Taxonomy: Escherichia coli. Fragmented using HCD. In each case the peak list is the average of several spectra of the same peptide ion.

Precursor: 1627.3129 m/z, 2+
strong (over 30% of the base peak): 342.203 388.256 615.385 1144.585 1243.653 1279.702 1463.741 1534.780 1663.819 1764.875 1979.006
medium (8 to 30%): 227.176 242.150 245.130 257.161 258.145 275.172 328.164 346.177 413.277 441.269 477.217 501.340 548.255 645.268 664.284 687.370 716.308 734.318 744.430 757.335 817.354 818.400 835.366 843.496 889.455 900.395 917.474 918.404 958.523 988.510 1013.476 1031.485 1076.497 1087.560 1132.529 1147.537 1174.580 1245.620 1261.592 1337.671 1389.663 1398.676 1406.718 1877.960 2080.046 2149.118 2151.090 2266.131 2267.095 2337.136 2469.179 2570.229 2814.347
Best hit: LLDVPFTMADATTLTEAGYVGEDVENIIQK (99%)
Mods: none | Chemical formula: C144H229N33O50S | Theoretical neutral mass: 3252.6112 Da | Matched intensity: 72% | Species: Escherichia coli
Fragment annotation:
1144.585  y10
342.203  b3
1764.875  y16
1463.741  y13
1534.780  y14
1243.653  y11
388.256  y3
615.385  y5
1663.819  y15
1979.006  y18
843.496  y7
1877.960  y17
346.177  int(PFT)
744.430  y6
2080.046  y19
958.523  y8
2151.090  y20
413.277  a4
1406.718  y12
2266.131  y21
548.255  int(PFTMA)
275.172  y2
227.176  b2
2337.136  y22
258.145  y2-NH3
328.164  int(PFT-H2O)
441.269  b4
245.130  int(PF)
501.340  y4
477.217  int(PFTM)
257.161  y2-H2O
1087.560  y9
1398.676  y26-NH3 2+
1174.580  b11
917.474  b8
988.510  b9
242.150  int(IQ)